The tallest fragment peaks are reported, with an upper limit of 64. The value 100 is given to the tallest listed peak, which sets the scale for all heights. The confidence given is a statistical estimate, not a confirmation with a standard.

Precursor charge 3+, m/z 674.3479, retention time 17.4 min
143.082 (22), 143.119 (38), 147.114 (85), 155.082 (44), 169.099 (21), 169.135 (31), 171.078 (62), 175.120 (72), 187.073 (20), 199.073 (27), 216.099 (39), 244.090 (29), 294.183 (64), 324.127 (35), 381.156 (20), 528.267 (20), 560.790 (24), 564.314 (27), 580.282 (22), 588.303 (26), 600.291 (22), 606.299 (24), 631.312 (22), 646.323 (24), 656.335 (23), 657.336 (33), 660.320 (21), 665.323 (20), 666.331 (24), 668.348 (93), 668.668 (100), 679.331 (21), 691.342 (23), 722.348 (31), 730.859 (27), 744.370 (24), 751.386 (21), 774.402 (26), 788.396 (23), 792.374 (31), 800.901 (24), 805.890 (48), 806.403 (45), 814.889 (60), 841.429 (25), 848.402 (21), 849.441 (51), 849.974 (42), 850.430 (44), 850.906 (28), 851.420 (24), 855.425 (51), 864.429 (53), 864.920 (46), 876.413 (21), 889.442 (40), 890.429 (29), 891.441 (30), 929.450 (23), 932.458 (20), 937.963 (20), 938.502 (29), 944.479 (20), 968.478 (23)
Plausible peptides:
1. EGHPVTSE[Carbamidomethyl]PSRPEPAVFK (confidence 0.60)
2. [Carbamidomethyl]-EGHPVTSEPSRPEPAVFK (confidence 0.10)
3. EGH[Carbamidomethyl]PVTSEPSRPEPAVFK (confidence 0.10)
Neutral mass: 2020.022 Da
Peak assignments for the leading candidate: 147.114 -> y1, 187.073 -> b2, 294.183 -> y2, 324.127 -> b3, 564.314 -> y10^2, 657.336 -> y11^2, 666.331 -> b12^2, 668.348 -> prec-H2O^3, 668.668 -> prec-NH3^3, 751.386 -> y13^2, 805.890 -> b15-H2O^2, 814.889 -> b15^2, 849.441 -> y15^2, 855.425 -> b16-H2O^2, 864.429 -> b16^2, 929.450 -> b17-NH3^2, 937.963 -> b17^2

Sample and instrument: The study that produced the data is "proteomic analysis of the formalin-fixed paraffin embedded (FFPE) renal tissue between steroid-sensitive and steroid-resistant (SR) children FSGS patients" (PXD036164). Derived from Homo sapiens. Recorded for this sample: material: kidney biopsy, formalin-fixed paraffin-embedded; clinical group: focal segmental glomerulosclerosis (children). The peptides result from digestion with trypsin. How were the spectra acquired? On Q Exactive HF, using HCD.